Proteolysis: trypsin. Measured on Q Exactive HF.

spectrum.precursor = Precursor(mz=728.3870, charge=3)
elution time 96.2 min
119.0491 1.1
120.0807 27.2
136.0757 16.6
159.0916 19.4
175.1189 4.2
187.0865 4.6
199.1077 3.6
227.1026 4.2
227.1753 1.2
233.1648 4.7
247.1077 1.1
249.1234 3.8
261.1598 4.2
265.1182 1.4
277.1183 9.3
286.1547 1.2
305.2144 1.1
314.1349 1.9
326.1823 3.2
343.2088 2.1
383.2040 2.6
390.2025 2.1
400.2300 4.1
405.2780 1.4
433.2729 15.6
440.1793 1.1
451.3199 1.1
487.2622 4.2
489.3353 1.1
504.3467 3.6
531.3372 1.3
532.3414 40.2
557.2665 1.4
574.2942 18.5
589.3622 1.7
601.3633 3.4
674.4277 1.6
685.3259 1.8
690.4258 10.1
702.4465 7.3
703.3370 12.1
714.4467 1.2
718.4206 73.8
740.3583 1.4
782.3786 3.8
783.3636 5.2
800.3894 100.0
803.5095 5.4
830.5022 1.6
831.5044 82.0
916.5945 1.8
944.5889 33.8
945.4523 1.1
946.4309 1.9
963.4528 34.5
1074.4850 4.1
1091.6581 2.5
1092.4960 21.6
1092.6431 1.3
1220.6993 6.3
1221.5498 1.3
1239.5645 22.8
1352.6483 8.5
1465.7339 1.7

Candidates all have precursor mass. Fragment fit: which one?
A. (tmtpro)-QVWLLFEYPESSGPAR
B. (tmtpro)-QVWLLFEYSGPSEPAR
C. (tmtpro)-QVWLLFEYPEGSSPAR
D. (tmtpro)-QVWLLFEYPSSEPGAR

Answer: A
Matched b and y ion counts: 19 for A, 15 for B, 17 for C and 16 for D.

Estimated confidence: 99%
Labelled peaks: 800.3894 y8, 831.5044 b4, 718.4206 b3, 532.3414 b2, 963.4528 y9, 944.5889 b5, 120.0807 imm. F, 1239.5645 y11, 1092.4960 y10, 159.0916 imm. W, 574.2942 y6, 136.0757 imm. Y, 433.2729 b1, 703.3370 y7, 690.4258 a3, 277.1183 int(FE), 1352.6483 y12, 1220.6993 b7, 803.5095 a4, 783.3636 y8-NH3, 233.1648 int(LF-CO), 487.2622 y5, 227.1026 int(PE), 175.1189 y1, 261.1598 int(LF), 400.2300 y4, 1074.4850 y10-H2O, 249.1234 int(FE-CO), 782.3786 y8-H2O, 199.1077 int(PE-CO), 504.3467 a2, 326.1823 y3-NH3, 383.2040 y4-NH3, 1091.6581 b6, 343.2088 y3, 390.2025 int(LFE), 946.4309 y9-NH3, 314.1349 int(PES), 685.3259 y7-H2O, 916.5945 a5, 1465.7339 y13, 405.2780 a1, 557.2665 y6-NH3, 1221.5498 y11-H2O, 286.1547 int(VW), 227.1753 int(LL), 305.2144 intact tag, 440.1793 int(FEY)